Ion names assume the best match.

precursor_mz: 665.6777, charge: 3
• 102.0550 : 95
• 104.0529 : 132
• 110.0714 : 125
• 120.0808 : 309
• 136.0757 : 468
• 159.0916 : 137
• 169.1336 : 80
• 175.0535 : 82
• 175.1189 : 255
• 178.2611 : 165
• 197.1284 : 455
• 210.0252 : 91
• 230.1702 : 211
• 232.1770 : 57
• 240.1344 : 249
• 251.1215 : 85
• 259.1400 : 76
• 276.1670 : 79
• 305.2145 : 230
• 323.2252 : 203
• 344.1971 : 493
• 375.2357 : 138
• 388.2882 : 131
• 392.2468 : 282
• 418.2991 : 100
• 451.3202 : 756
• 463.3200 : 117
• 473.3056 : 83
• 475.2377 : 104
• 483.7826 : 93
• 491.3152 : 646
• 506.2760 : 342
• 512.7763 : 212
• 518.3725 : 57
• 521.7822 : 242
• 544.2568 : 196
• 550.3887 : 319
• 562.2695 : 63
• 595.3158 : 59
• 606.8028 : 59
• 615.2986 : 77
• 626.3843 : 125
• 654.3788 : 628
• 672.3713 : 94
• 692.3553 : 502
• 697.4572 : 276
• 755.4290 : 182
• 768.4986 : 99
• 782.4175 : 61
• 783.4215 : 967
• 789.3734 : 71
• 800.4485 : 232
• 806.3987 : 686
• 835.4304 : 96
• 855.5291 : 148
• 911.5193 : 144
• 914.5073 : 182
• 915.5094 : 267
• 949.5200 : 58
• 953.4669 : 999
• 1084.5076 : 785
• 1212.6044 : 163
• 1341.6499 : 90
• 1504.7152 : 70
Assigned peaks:
- Imm-E, 102.06
- Imm-M, 104.05
- Imm-F, 120.08
- Imm-Y, 136.08
- Imm-W, 159.09
- y(1), 175.12
- y(2)-NH3, 259.14
- y(2), 276.17
- cleaved tag, 305.21
- y(3), 375.24
- y(4), 506.28
- b(6)-H2O²⁺, 512.78
- b(6)²⁺, 521.78
- b(7)²⁺, 595.32
- y(5), 692.36
- y(6)-NH3, 789.37
- y(6), 806.40
- b(5), 911.52
- y(7), 953.47
- y(8), 1084.51
Proposed peptides:
1. SVYEK(tmtpro)MFNWMVTR (prob. 99%)
Error: +1.7 ppm
Share of listed intensity explained: 40%
Cleavages seen: 8 of 12
Order not shown by the fragments: S1-K5

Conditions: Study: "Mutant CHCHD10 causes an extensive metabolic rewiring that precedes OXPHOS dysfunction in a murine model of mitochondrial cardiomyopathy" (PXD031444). Sample: Mus musculus. Protease: trypsin. Run on Orbitrap Fusion Lumos, fragmented with HCD.